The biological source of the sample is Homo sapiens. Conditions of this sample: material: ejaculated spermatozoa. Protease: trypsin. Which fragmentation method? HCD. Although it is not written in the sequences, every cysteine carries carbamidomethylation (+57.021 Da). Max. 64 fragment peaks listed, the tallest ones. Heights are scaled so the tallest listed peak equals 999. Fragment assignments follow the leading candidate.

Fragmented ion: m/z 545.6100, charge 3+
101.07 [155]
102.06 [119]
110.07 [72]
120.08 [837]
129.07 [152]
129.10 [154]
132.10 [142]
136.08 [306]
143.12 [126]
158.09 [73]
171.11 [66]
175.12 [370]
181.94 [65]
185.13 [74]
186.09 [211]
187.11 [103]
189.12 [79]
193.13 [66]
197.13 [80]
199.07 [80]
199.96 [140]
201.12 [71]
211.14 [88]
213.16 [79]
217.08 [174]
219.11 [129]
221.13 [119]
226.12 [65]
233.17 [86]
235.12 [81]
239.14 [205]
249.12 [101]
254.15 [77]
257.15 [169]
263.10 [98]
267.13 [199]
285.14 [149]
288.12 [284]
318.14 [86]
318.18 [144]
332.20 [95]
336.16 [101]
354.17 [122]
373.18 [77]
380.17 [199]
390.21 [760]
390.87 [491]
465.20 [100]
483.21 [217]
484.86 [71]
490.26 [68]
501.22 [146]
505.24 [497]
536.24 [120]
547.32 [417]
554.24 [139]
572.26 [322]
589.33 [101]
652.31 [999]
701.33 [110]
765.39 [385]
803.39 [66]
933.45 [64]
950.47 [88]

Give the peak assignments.
y1+ = 175.12 | y3+ = 390.21 | y4+ = 505.24 | y5+ = 652.31 | y6+ = 765.39 | y8+ = 950.47 | b2+ = 285.14 | b4+ = 501.22 | b5+ = 572.26 | y1-NH3+ = 158.09 | y3-NH3+ = 373.18 | y5-NH3++ = 318.14 | y8-NH3+ = 933.45 | b2-H2O+ = 267.13 | b3-H2O+ = 354.17 | b4-H2O+ = 483.21 | b5-H2O+ = 554.24 | a2+ = 257.15 | internal LG-CO = 143.12 | internal LG = 171.11 | internal AL = 185.13 | internal GQ = 186.09 | internal SE-H2O = 199.07 | internal LS = 201.12 | internal SE = 217.08 | internal FD = 263.10 | internal SEA = 288.12 | Q immonium = 101.07 | E immonium = 102.06 | F immonium = 120.08

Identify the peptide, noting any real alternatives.
(ac)-ELSEALGQIFDSQR (0.90)

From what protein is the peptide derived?
Galectin-3-binding protein (LGALS3BP, Q08380), residues 138 to 151.

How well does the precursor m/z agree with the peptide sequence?
The mass error is +8.2 ppm, as the calculated m/z is 545.6055.